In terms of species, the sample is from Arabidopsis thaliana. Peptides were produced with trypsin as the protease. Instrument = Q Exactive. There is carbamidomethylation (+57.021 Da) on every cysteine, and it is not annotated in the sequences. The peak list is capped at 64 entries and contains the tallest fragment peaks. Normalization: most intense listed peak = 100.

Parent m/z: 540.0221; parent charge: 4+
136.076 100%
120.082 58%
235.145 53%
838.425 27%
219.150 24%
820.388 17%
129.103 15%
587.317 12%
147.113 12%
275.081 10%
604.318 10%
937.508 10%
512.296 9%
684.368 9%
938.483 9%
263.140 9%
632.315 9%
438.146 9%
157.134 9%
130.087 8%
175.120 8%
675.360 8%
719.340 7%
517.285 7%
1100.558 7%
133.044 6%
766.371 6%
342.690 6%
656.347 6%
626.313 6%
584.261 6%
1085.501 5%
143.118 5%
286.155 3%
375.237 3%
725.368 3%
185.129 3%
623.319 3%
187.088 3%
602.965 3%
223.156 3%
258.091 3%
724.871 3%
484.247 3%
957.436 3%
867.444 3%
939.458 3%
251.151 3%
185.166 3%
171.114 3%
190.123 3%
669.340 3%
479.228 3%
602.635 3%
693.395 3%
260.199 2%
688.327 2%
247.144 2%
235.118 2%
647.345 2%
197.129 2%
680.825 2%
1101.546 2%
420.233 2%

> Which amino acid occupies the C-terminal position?
Residue: lysine (K).

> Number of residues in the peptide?
Residues: 20.

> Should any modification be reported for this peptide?
No, nothing to report.

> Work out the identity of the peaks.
{"147.113": "y1 +K", "260.199": "y2 +L", "420.233": "y3 +C", "517.285": "y4 +P", "604.318": "y5 +S", "719.340": "y6 +D", "820.388": "y7 +T", "957.436": "y8 +H", "479.228": "y8++", "1085.501": "y10 +GA", "656.347": "y12++ +II", "724.871": "y13++ +H", "632.315": "y18+++", "263.140": "b2 +YV", "669.340": "b13++", "129.103": "y1-H2O", "130.087": "y1-NH3", "647.345": "y12-H2O++", "939.458": "y18-NH3++", "235.145": "a2", "143.118": "int VA-CO", "171.114": "int VA", "223.156": "int HI-CO", "251.151": "int HI", "258.091": "int PC", "120.082": "F immonium", "133.044": "C(cam) immonium", "136.076": "Y immonium", "725.368": "y13++ isotope"}

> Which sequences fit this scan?
YVAGNGFHIIGAHTDSPCLK
Estimated confidence: high, 99%
Could also be: -

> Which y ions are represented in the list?
y1, y2, y3, y4, y5, y6, y7, y8, y10, y12, y13 and y18.

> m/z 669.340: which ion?
The peak at m/z 669.340 is assigned to b13++, which represents the first 13 residues (YVAGNGFHIIGAH), charge 2+.

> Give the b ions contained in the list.
b2 and b13.